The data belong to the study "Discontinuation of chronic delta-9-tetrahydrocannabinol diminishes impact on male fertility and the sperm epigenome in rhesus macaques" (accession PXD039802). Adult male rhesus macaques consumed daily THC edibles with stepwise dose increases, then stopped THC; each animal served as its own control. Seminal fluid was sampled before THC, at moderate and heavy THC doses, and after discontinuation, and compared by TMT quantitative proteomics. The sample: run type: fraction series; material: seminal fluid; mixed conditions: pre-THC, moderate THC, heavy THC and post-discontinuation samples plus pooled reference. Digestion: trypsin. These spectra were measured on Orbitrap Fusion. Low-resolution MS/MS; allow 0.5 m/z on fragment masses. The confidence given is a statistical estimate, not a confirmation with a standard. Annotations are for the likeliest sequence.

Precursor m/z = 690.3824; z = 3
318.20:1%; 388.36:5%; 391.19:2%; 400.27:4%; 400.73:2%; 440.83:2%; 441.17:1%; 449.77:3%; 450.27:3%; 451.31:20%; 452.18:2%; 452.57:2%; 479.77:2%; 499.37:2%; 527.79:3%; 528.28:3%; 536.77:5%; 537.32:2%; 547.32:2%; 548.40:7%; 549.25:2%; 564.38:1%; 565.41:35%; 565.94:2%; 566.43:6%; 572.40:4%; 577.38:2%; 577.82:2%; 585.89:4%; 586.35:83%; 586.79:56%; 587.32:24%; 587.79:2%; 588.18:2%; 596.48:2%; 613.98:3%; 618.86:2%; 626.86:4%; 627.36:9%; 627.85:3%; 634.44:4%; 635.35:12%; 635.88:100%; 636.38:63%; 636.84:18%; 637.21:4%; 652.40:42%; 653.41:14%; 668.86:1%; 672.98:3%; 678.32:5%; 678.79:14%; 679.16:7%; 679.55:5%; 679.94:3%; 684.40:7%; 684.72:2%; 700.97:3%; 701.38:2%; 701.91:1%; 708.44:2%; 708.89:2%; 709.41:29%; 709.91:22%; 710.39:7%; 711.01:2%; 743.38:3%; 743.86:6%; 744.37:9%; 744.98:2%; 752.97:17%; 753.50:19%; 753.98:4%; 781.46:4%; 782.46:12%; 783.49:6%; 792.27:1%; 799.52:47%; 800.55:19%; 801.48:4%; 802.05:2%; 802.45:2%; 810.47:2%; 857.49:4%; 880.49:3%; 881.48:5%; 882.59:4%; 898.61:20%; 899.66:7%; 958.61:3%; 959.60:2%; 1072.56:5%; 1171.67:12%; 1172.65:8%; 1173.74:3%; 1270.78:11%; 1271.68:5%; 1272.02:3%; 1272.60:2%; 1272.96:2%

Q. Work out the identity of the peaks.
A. [(451.31, "y1"), (565.41, "y2"), (652.40, "y3"), (799.52, "y4"), (400.27, "y4++"), (898.61, "y5"), (449.77, "y5++"), (743.38, "b3"), (857.49, "b4"), (958.61, "b5"), (1072.56, "b6"), (536.77, "b6++"), (1171.67, "b7"), (586.35, "b7++"), (1270.78, "b8"), (635.88, "b8++"), (709.41, "b9++"), (752.97, "b10++"), (634.44, "y3-H2O"), (781.46, "y4-H2O"), (782.46, "y4-NH3"), (452.18, "y1 M+1"), (653.41, "y3 M+1"), (783.49, "y4-NH3 M+1"), (800.55, "y4 M+1"), (899.66, "y5 M+1"), (959.60, "b5 M+1"), (1172.65, "b7 M+1"), (1271.68, "b8 M+1")]

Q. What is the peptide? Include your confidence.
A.
1. (tmtpro)-YQFNTNVVFSNK(tmtpro) [99%]

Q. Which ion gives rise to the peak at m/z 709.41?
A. At m/z 709.41: b9++, corresponding to the first 9 residues (YQFNTNVVF), charge 2+.